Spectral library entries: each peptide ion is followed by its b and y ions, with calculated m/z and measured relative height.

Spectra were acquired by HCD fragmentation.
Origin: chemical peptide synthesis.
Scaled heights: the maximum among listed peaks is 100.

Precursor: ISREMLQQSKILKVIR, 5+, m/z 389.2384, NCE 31
175.119   57% <y1>
194.139   9% <y3²⁺>
201.123   2% <b2>
243.637   1% <b4²⁺>
258.187   5% <y4²⁺>
288.203   71% <y2>
309.157   8% <b5²⁺>
314.729   5% <y5²⁺>
319.559   1% <y8³⁺>
357.224   1% <b3>
371.271   8% <y6²⁺>
387.271   100% <y3>
435.318   14% <y7²⁺>
478.834   37% <y8²⁺>
486.267   2% <b4>
515.366   61% <y4>
542.864   18% <y9²⁺>
581.354   2% <y14³⁺>
601.322   10% <b10²⁺>
606.893   7% <y10²⁺>
617.308   74% <b5>
628.450   68% <y5>
657.864   5% <b11²⁺>
663.435   2% <y11²⁺>
730.392   2% <b6>
741.535   38% <y6>
869.629   7% <y7>
956.661   8% <y8>
1073.541   1% <b9>
1084.720   1% <y9>

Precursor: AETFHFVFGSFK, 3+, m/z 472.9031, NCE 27
147.113   7% <y1>
201.087   33% <b2>
293.155   3% <y5²⁺>
294.181   5% <y2>
302.135   1% <b3>
367.169   1% <b6²⁺>
381.213   3% <y3>
438.235   15% <y4>
484.753   74% <y8²⁺>
558.287   15% <y9²⁺>
585.303   33% <y5>
586.262   3% <b5>
608.811   100% <y10²⁺>
673.332   30% <y11²⁺>
684.372   18% <y6>
733.330   3% <b6>
831.440   30% <y7>
968.499   11% <y8>

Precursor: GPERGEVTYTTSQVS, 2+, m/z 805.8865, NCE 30
106.050   7% <y1>
205.118   24% <y2>
333.177   14% <y3>
420.209   8% <y4>
440.225   12% <b4>
495.238   20% <b9²⁺>
545.762   32% <b10²⁺>
596.286   16% <b11²⁺>
622.304   37% <y6>
626.289   38% <b6>
639.802   15% <b12²⁺>
703.831   14% <b13²⁺>
725.358   73% <b7>
753.365   38% <b14²⁺>
826.405   39% <b8>
989.469   100% <b9>
1090.516   56% <b10>
1191.564   34% <b11>
1278.596   30% <b12>
1406.655   35% <b13>